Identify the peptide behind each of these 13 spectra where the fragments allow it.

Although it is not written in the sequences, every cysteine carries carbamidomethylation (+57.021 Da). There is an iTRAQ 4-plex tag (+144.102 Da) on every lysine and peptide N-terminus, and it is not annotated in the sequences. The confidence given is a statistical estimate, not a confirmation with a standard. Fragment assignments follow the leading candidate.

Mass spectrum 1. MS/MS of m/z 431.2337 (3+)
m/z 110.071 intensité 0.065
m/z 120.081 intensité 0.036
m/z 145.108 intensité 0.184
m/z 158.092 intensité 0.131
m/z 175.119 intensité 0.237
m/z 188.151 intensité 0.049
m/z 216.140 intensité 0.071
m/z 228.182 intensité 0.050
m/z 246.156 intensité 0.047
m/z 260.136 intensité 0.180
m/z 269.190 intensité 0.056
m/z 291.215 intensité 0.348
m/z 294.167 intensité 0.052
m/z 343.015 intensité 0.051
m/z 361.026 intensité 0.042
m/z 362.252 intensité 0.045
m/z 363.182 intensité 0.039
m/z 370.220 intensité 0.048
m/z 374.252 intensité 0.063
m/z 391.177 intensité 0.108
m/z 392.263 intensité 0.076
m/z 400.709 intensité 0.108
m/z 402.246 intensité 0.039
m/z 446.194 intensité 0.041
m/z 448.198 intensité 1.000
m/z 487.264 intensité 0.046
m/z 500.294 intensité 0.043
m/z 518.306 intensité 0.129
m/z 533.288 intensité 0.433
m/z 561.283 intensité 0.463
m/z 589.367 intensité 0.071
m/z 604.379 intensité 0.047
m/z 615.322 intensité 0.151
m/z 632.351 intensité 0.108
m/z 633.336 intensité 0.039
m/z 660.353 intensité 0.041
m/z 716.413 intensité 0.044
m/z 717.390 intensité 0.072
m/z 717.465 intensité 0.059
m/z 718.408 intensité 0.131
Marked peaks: y1 291.215, y2 392.263, y4 518.306, y5 632.351, b1 260.136, b2 391.177, b3 448.198, b4 561.283, b5 660.353, y2-H2O 374.252, y3-H2O++ 216.140, y4-H2O 500.294, y5-NH3 615.322, a2 363.182, a4 533.288, whole tag 145.108
Peptide matches: {"DMGLVNS(-h2o)GTK": "45%", "DMGLVNSGT(-h2o)K": "40%"}
Protein: Disintegrin and metalloproteinase domain-containing protein 7 (Adam7, O35227) | Protein positions: 599-608 | Taxon: Mus musculus

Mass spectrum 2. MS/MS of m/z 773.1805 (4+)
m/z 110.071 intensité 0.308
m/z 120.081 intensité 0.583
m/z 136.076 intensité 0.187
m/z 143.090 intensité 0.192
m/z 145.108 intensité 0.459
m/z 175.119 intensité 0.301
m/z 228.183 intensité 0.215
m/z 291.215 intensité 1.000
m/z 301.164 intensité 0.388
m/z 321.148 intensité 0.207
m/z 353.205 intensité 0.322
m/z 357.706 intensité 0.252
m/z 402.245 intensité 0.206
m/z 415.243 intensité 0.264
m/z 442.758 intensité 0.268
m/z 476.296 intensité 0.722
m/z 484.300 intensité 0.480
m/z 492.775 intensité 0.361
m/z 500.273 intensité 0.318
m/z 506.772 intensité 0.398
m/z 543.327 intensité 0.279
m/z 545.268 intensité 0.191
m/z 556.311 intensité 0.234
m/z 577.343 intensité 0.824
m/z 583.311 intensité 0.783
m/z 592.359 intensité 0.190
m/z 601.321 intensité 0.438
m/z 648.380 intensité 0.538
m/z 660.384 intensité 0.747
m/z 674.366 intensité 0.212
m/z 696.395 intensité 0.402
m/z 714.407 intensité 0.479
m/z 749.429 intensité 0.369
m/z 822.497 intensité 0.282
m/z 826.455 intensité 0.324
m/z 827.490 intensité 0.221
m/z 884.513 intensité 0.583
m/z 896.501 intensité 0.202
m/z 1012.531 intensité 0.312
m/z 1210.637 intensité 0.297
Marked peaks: y1 291.215, y3 476.296, y4 577.343, y5 648.380, y6 749.429, y7 896.501, b2 353.205, b3 500.273, b4 601.321, b4++ 301.164, b5 714.407, b5++ 357.706, b6 827.490, b7 884.513, b7++ 442.758, y2-NH3 402.245, b4-H2O 583.311, b5-H2O 696.395, internal PNK 484.300, internal PNKPLQ 822.497, immonium H 110.071, immonium F 120.081, whole tag 145.108
Peptide matches: {"AHFTLLGVPNKPLQCLDFTATGQK at M+1": "95%"}
PTMs: only the fixed ones | Calculated monoisotopic mass: 3087.6905 Da | Protein: Sperm microtubule inner protein 8 (Spmip8, Q6IMH0) | Protein positions: 80-103 | Taxon: Mus musculus

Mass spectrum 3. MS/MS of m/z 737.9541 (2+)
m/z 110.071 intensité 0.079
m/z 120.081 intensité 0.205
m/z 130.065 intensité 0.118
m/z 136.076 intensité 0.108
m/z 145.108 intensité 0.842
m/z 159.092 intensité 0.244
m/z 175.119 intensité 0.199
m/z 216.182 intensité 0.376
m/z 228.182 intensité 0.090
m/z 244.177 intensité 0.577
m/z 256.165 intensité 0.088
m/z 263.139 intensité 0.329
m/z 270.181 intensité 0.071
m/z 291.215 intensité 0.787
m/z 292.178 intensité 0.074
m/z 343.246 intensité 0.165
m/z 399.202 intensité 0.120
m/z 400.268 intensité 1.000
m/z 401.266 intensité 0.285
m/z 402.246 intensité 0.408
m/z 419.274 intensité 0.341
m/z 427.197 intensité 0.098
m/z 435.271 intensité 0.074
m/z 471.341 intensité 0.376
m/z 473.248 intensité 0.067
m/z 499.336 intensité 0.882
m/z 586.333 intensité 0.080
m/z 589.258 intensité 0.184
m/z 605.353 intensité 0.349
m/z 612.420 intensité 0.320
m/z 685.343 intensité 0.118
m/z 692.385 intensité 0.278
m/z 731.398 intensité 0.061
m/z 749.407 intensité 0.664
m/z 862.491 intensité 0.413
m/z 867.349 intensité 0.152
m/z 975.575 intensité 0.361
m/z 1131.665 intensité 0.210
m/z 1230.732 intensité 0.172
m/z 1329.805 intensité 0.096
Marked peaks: y1 291.215, y2 419.274, y3 605.353, y4 692.385, y5 749.407, y6 862.491, y7 975.575, y9 1131.665, y10 1230.732, b1 244.177, b2 343.246, b3 400.268, b4 499.336, b5 612.420, y2-H2O 401.266, y2-NH3 402.246, y5-H2O 731.398, a1 216.182, a4 471.341, internal VGV 256.165, internal GVL 270.181, immonium W 159.092, whole tag 145.108
Peptide matches: {"VVGVLLGSWQK at M+1": "99%"}
PTMs: only the fixed ones | Calculated monoisotopic mass: 1472.8959 Da | Protein: 26S proteasome non-ATPase regulatory subunit 7 (Psmd7, P26516) | Protein positions: 35-45 | Taxon: Mus musculus

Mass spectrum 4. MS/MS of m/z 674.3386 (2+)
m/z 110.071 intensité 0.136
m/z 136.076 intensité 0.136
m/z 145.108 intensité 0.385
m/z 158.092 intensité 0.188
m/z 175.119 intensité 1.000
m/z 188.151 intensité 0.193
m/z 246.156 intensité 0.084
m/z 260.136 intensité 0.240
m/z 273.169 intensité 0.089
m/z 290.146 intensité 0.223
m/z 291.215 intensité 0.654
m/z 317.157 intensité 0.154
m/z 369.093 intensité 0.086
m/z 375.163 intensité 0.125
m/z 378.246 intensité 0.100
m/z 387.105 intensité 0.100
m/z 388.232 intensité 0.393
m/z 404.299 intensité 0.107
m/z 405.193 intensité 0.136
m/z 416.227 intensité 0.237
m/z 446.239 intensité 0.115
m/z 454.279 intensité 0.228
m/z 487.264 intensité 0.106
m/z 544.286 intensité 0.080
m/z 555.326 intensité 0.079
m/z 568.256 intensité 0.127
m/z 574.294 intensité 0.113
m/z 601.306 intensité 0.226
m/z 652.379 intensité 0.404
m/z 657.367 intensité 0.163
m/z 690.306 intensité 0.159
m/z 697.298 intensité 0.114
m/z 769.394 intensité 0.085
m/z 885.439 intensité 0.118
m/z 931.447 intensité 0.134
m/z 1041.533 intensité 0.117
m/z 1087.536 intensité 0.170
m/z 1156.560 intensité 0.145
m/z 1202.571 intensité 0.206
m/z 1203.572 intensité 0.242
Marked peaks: y1 175.119, y5 544.286, y6 657.367, y10 1087.536, b1 260.136, b2 375.163, b5 690.306, y1-NH3 158.092, whole tag 145.108
Peptide matches: {"DDSLDLSPQGR at M+1": "99%"}
PTMs: only the fixed ones | Calculated monoisotopic mass: 1345.6596 Da | Protein: E3 ubiquitin-protein ligase TRIP12 (Trip12, G5E870) | Protein positions: 1018-1028 | Taxon: Mus musculus

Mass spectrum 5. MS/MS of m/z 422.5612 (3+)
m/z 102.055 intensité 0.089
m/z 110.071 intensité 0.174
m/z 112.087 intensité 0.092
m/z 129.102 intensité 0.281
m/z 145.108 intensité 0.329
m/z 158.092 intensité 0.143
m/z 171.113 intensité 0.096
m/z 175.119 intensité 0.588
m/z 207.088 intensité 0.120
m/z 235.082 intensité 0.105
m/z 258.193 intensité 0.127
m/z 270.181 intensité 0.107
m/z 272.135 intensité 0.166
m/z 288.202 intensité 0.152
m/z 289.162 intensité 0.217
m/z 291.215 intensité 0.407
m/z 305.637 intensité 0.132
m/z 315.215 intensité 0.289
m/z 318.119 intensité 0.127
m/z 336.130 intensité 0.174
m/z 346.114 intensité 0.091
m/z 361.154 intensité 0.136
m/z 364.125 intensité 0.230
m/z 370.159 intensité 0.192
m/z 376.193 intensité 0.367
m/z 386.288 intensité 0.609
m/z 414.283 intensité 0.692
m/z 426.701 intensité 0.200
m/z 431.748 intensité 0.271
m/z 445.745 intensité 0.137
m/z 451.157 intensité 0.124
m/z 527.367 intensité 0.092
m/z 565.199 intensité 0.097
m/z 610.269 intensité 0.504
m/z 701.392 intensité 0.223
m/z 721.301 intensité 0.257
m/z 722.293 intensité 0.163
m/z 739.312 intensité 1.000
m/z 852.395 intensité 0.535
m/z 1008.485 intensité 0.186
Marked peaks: y1 175.119, y2 289.162, y3 376.193, y5 610.269, y5++ 305.637, y6 739.312, y6++ 370.159, y7 852.395, y7++ 426.701, y9 1008.485, b1 258.193, b2 315.215, b3 414.283, b4 527.367, b7++ 445.745, y1-NH3 158.092, y2-NH3 272.135, y6-H2O 721.301, y6-H2O++ 361.154, a3 386.288, internal D(-h2o)H-CO 207.088, internal D(-h2o)H 235.082, internal GVI 270.181, internal ED(-h2o)H-H2O 346.114, internal ED(-h2o)H 364.125, internal ED(-h2o)HS 451.157, immonium E 102.055, immonium H 110.071, immonium R-NH3 112.087, whole tag 145.108
Peptide matches: {"LGVIED(-h2o)HSNR": "85%"}
PTMs: dehydration on D6 | Calculated monoisotopic mass: 1264.6646 Da | Protein: Endoplasmin (Hsp90b1, P08113) | Protein positions: 494-503 | Taxon: Mus musculus

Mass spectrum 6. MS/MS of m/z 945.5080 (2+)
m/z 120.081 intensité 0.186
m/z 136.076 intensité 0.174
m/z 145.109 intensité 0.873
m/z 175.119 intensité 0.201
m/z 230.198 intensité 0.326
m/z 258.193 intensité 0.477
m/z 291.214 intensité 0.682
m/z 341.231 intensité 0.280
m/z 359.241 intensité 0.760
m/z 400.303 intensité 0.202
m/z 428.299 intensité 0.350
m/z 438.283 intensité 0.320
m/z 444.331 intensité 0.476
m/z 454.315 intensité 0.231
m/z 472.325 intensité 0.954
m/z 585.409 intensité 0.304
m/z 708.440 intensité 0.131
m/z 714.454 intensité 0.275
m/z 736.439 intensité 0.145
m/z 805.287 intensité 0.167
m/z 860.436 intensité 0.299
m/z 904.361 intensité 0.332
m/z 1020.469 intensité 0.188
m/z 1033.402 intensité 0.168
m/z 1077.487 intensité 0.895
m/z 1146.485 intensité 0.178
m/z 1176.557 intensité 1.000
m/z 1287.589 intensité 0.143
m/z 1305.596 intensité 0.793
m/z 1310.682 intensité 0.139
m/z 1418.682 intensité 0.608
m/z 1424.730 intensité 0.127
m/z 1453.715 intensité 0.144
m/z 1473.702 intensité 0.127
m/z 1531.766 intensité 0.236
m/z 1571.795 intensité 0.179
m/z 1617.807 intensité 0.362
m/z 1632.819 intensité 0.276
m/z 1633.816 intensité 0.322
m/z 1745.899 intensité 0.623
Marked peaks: no ion series assigned
Peptide matches: no peptide assigned

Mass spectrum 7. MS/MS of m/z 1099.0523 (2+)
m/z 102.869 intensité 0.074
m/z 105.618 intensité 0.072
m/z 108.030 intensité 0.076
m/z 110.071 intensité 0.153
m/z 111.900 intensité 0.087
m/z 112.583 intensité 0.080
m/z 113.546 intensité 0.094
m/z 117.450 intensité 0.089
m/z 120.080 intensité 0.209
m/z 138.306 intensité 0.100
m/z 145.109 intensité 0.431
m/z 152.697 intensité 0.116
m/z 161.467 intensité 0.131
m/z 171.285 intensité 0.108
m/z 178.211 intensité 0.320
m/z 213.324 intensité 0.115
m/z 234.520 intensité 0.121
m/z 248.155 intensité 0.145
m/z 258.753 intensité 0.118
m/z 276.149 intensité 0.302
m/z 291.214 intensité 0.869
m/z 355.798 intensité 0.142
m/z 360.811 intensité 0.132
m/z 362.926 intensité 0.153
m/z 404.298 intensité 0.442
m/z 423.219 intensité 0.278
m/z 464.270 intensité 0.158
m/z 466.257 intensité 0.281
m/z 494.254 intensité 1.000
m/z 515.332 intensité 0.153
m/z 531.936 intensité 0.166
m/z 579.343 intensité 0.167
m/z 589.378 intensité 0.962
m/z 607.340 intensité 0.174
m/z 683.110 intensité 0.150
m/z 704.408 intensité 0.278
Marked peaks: y1 291.214, y2 404.298, y4 589.378, y5 704.408, b1 276.149, b2 423.219, b3 494.254, b4 607.340, y3-NH3 515.332, a1 248.155, a3 466.257, a4 579.343, immonium F 120.080, whole tag 145.109
Peptide matches: {"MFAIYDGFEGFAN(deam)GQIK": "80%"}

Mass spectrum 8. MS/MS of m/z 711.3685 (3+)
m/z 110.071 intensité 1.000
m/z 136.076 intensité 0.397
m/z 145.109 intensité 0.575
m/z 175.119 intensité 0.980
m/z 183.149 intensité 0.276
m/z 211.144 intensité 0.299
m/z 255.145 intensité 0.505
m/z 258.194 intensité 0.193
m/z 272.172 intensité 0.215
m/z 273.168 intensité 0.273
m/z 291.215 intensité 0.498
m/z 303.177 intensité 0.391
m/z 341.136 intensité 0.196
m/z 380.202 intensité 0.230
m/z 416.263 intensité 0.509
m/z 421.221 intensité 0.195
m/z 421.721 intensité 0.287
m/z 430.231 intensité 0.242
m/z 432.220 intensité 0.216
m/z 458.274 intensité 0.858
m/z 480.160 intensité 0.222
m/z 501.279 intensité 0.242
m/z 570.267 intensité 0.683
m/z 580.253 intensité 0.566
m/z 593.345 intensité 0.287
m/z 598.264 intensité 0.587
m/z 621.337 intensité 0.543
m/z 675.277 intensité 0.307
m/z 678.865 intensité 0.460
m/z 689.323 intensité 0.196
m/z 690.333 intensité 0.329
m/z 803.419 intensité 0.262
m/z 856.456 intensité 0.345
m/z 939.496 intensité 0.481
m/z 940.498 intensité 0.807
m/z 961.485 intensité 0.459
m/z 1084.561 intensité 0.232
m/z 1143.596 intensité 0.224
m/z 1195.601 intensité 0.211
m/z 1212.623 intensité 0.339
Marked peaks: y1 175.119, y5 690.333, y6 803.419, y8 961.485, b2 303.177, b3 416.263, whole tag 145.109
Peptide matches: {"ASLPPSSSAEVSAIQCNIR at M+1": "90%"}
PTMs: only the fixed ones | Calculated monoisotopic mass: 2130.0861 Da | Protein: Peroxisomal trans-2-enoyl-CoA reductase (Pecr, Q99MZ7) | Protein positions: 64-82 | Taxon: Mus musculus

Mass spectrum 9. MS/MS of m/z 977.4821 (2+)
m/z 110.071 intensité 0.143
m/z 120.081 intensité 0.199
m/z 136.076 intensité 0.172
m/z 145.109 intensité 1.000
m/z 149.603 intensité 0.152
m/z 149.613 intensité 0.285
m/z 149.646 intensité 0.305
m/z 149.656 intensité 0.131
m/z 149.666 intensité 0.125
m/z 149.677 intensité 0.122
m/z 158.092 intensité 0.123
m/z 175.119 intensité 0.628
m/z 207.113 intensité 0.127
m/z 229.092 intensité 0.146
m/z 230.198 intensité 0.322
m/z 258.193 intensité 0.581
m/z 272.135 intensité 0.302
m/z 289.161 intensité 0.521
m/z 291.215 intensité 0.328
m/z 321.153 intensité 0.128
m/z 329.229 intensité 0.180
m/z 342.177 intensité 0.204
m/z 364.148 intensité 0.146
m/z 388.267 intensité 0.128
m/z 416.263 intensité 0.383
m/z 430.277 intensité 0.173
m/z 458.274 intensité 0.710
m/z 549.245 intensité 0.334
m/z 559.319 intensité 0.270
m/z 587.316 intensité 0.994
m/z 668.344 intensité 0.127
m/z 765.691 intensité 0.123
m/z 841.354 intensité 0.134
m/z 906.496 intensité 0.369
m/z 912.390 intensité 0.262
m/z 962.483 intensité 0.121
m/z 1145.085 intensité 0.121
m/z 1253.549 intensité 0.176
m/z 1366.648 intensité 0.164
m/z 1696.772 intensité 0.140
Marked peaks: y1 175.119, y2 289.161, y4 549.245, y6 841.354, y7 912.390, y10 1253.549, y11 1366.648, b1 258.193, b2 329.229, b3 458.274, b4 587.316, y1-NH3 158.092, y2-NH3 272.135, a1 230.198, a3 430.277, a4 559.319, internal NN 229.092, internal INN 342.177, internal AYE 364.148, immonium Y 136.076, whole tag 145.109
Peptide matches: {"IAEEINNIAYEMENR at M+1": "99%"}
PTMs: only the fixed ones | Calculated monoisotopic mass: 1951.9431 Da | Protein: Cilia- and flagella-associated protein 91 (Cfap91, Q8BRC6) | Protein positions: 669-683 | Taxon: Mus musculus

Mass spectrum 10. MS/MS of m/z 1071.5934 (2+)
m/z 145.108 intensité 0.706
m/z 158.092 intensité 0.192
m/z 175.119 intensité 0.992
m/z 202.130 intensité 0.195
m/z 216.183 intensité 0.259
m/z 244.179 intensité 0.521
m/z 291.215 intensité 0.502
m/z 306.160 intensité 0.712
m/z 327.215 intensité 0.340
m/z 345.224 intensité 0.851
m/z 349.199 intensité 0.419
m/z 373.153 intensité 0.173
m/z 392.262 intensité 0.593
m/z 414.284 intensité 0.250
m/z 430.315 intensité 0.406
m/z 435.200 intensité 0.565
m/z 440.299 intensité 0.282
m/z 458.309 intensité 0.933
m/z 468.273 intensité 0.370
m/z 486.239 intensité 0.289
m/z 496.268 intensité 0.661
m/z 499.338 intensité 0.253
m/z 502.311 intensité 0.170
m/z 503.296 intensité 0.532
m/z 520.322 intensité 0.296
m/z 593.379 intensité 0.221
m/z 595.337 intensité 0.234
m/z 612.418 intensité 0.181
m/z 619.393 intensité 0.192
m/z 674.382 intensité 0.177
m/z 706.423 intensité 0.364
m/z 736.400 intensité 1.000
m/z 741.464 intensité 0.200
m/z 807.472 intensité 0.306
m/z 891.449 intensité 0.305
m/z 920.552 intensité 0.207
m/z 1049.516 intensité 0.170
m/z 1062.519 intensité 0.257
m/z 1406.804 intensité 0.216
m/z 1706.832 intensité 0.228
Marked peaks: y1 291.215, y2 392.262, y3 520.322, y4 619.393, y5 706.423, y6 807.472, y7 920.552, b1 244.179, b2 345.224, b3 458.309, b5 736.400, y3-H2O 502.311, y3-NH3 503.296, b2-H2O 327.215, b3-H2O 440.299, a1 216.183, a3 430.315, internal PMSG 373.153, internal PMSGI 486.239, whole tag 145.108
Peptide matches: {"VTLYDPMSGILTSVQTK at M+1": "99%"}
PTMs: only the fixed ones | Calculated monoisotopic mass: 2140.1693 Da | Protein: E3 ubiquitin-protein ligase NEDD4 (Nedd4, P46935) | Protein positions: 105-121 | Taxon: Mus musculus

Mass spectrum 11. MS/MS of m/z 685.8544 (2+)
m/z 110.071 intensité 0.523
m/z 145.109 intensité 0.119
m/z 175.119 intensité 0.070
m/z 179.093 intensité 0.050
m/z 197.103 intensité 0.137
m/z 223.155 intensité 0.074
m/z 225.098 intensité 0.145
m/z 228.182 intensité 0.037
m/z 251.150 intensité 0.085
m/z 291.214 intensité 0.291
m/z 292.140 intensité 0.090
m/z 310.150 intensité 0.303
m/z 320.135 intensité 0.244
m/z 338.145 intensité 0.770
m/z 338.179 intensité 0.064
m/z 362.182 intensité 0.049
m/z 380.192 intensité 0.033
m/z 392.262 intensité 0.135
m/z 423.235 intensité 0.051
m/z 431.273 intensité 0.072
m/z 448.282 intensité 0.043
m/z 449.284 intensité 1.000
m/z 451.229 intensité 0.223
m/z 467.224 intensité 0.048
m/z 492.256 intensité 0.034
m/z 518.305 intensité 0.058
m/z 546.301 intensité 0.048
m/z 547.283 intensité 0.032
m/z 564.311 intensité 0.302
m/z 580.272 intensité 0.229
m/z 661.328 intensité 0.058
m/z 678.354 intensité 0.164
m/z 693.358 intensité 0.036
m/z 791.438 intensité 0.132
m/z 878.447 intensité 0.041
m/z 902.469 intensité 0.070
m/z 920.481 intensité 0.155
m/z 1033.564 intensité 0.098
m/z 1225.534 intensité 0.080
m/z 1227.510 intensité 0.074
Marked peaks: y1 175.119, y10 878.447, b3 492.256, whole tag 145.109
Peptide matches: {"AEFGPPGPGPGSR at M+1": "35%"}

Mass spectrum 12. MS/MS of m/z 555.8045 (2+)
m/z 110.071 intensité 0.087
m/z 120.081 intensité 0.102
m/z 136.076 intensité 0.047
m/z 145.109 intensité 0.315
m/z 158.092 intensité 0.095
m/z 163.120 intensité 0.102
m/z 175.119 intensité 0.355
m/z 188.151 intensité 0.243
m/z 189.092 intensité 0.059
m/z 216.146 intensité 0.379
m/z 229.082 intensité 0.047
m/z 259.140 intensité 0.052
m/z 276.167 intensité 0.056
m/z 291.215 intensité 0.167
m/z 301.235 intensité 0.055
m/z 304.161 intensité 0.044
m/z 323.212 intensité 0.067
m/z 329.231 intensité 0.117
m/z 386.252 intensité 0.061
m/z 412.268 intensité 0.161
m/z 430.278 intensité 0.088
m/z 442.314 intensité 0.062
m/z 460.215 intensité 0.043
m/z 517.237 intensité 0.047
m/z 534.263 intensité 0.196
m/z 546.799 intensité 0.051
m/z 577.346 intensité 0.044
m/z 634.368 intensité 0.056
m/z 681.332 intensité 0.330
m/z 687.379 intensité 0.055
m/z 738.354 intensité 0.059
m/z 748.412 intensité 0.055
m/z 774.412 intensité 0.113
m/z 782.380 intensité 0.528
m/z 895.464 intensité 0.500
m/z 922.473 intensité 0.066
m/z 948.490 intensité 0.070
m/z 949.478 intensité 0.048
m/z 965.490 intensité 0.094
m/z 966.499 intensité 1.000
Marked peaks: y1 175.119, y2 276.167, y5 534.263, y6 681.332, y7 782.380, y8 895.464, b1 216.146, b2 329.231, b3 430.278, b4 577.346, b5 634.368, b6 748.412, y1-NH3 158.092, y2-NH3 259.140, y4-NH3 460.215, y5-NH3 517.237, b3-H2O 412.268, a1 188.151, a2 301.235, parent-H2O++ 546.799, immonium F 120.081, whole tag 145.109
Peptide matches: {"ALTFGNSTR": "99%"}
PTMs: only the fixed ones | Calculated monoisotopic mass: 1109.5951 Da | Protein: Ciliary microtubule inner protein 2A (Cimip2a, Q9D4K5) | Protein positions: 297-305 | Taxon: Mus musculus

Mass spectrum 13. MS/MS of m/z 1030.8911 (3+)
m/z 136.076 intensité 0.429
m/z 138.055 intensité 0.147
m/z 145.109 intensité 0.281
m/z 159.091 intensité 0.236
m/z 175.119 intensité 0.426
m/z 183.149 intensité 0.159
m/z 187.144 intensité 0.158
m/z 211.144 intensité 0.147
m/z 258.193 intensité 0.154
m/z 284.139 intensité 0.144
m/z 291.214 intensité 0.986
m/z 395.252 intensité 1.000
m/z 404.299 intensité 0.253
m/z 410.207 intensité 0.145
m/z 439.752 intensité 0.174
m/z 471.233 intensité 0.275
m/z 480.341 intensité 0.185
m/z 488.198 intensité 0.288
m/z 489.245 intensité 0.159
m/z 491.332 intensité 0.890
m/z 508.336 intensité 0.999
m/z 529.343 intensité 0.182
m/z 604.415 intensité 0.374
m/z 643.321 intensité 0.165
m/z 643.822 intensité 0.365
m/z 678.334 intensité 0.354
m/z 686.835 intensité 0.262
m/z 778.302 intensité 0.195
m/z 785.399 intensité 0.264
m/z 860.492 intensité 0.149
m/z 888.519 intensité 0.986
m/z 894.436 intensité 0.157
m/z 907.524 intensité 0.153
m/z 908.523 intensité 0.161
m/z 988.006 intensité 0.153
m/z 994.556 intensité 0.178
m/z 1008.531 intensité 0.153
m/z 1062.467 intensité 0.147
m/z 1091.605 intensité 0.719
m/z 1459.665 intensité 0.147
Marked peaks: y1 291.214, y2 404.299, y3 491.332, y4 604.415, y7 907.524, y8 994.556, y9 1091.605, b1 258.193, b2 395.252, b3 508.336, b6++ 439.752, b9++ 643.321, b10++ 686.835, b6-H2O 860.492, a3 480.341, internal IP-CO 183.149, internal IP 211.144, internal PW 284.139, internal PSSTD 488.198, internal PWSYED 778.302, immonium Y 136.076, immonium W 159.091, whole tag 145.109, b9++ M+1 643.822, y7 M+1 908.523
Peptide matches: {"LHIPWSYEDSLTIAQVPSSTDISLK at M+2": "98%"}
PTMs: only the fixed ones | Calculated monoisotopic mass: 3087.6372 Da | Protein: GPI inositol-deacylase (Pgap1, Q3UUQ7) | Protein positions: 526-550 | Taxon: Mus musculus

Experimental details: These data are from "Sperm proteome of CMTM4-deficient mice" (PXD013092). The sample is from Mus musculus. Recorded for this sample: material: sperm; itraq mix: Cmtm4 knockout and wild type. Proteolytic enzyme: trypsin. Tandem mass spectra were obtained on Q Exactive.